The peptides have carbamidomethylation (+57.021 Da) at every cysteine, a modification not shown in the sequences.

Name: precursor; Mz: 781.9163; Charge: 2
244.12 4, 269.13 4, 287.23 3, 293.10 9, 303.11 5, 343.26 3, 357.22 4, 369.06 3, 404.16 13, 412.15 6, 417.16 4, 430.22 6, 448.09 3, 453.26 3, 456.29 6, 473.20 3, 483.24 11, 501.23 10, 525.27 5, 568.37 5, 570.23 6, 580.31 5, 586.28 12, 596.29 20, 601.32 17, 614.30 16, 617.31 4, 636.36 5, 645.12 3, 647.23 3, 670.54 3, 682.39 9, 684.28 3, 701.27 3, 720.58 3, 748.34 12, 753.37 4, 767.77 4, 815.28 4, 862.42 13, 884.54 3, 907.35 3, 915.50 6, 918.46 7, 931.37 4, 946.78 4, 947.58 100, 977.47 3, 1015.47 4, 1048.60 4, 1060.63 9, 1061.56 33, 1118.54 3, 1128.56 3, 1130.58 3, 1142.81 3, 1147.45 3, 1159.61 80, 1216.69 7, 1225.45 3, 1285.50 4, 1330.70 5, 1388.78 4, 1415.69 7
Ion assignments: y2+ = 303.11; b4+ = 404.16; a5+ = 473.20; b5-H2O+ = 483.24; b5+ = 501.23; y10++ = 580.31; a6+ = 586.28; b6-H2O+ = 596.29; y5+ = 601.32; b6+ = 614.30; b7-NH3+ = 684.28; b7+ = 701.27; y6+ = 748.34; b8+ = 815.28; y7+ = 862.42; y8-H2O+ = 931.37; b11-NH3+ = 1130.58; b11+ = 1147.45; y10+ = 1159.61; b13+ = 1388.78
Possible identities:
#1 AFGQPISNFGQIQR (0.99)
Mods: none | Calculated mass: 1561.8001 Da | Mass error: +11.5 ppm | Matched intensity: 43% | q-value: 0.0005 | Precursor neutral mass: 1561.818 Da

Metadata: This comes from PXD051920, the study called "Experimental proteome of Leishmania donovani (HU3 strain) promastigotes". Source organism: Leishmania donovani. Experimental condition: strain: HU3; material: promastigote cells; time: mid-logarithmic growth phase; medium: RPMI with 10% fetal bovine serum and hemin. Digest: trypsin. Measured on LTQ Orbitrap Velos. Fragments were measured at unit resolution, so match them within 0.5 m/z.